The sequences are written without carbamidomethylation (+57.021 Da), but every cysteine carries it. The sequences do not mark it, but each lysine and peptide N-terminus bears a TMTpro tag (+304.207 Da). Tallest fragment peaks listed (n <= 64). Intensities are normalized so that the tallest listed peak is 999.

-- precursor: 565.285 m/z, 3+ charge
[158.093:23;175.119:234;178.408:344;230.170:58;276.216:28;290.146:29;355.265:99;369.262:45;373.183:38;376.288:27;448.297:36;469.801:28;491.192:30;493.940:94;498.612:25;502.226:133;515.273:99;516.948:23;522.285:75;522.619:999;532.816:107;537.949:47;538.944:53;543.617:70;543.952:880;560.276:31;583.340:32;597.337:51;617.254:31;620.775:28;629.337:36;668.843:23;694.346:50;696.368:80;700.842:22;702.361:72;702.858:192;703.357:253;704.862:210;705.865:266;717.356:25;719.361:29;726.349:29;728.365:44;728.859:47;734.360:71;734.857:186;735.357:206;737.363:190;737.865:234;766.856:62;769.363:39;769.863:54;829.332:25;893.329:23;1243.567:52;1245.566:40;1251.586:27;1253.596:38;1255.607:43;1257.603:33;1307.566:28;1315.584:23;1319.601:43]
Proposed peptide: KM(ox)EDEM(ox)DR [very likely, 90%]
Calculated mass: 1692.8308 Da | Bonds covered: 4 of 7 | Measured neutral mass: 1692.833 Da | Order not shown by the fragments: M2-E5
Explained peaks: 158.093 y1-17, 175.119 y1, 290.146 y2, 369.262 b1(2+), 373.183 y3-64, 502.226 y4-64, 543.952 precursor-64(3+), 617.254 y5-64, 629.337 b5(2+), 694.346 b6-17(2+), 702.858 b6(2+), 703.357 b6(2+) 13C, 893.329 y7-64

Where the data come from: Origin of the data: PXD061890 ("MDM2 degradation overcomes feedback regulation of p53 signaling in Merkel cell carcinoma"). Organism(s): Homo sapiens. Proteins were digested with trypsin. Spectra were acquired by HCD fragmentation; the instrument was Orbitrap Fusion Lumos.